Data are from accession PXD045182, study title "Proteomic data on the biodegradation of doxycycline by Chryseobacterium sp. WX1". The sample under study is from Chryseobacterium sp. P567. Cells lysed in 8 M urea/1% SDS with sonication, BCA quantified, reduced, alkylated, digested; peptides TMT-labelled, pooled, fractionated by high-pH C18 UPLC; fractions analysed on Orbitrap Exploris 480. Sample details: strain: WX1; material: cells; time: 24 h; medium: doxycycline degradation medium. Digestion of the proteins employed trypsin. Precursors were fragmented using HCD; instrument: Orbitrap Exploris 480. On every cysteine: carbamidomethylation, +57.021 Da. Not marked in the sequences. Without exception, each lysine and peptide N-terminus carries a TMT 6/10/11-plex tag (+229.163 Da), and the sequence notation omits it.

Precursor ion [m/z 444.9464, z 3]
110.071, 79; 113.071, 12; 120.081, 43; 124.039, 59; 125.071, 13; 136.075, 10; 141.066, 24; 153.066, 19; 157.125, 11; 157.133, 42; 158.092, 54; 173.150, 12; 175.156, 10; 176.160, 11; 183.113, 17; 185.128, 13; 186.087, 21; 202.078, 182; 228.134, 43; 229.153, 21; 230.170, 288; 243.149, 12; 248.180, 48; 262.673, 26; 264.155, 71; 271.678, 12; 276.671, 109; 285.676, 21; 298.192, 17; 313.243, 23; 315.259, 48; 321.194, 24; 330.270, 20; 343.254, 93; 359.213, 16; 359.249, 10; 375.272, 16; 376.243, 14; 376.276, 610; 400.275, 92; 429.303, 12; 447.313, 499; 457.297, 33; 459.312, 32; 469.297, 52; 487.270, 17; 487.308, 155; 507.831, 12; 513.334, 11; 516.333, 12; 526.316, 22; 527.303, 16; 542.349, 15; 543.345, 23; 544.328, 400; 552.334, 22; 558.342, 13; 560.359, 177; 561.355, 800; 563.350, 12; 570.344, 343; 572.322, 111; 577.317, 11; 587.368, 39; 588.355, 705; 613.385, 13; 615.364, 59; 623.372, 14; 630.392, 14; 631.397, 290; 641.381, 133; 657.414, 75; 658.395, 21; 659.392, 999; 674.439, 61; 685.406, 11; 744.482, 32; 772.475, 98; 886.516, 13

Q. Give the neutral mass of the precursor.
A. M = (m/z − 1.00728) × 3 = 1331.817 Da.

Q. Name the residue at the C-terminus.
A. Lysine, symbol K.

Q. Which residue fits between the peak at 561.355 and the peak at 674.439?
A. The residue mass of leucine or isoleucine (L/I) is 113.084, which matches the gap of 113.084.

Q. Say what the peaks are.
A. b5 at 659.392, y3 at 561.355, b4 at 588.355, y1 at 376.276, y2 at 447.313, y3-NH3 at 544.328, b4-H2O at 570.344, a5 at 631.397, tag ion at 230.170, a4 at 560.359, b3 at 487.308, b5-H2O at 641.381, b6 at 772.475, b1 at 343.254, b2 at 400.275, y4-NH3 at 657.414, y4 at 674.439, internal NA-CO at 158.092, b3-H2O at 469.297, a1 at 315.259, internal LN at 228.134, internal AL-CO at 157.133, a6 at 744.482, a3 at 459.312, y3-H2O at 543.345, internal NA at 186.087, b7 at 886.516, internal AL at 185.128, y2-H2O at 429.303, y1-NH3 at 359.249

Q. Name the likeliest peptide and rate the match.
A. IGSTALNAK
Certainty: 99%

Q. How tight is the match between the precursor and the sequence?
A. The computed m/z is 444.9466; the error is therefore -0.4 ppm.

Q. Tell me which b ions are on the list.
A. b1, b2, b3, b4, b5, b6 and b7.

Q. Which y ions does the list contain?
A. y1, y2, y3 and y4.

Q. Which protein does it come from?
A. DUF1015 domain-containing protein (EG352_01605, A0AAD1DUU0, Chryseobacterium indologenes), residues 210 to 218 (other genes whose proteins hold it: 3).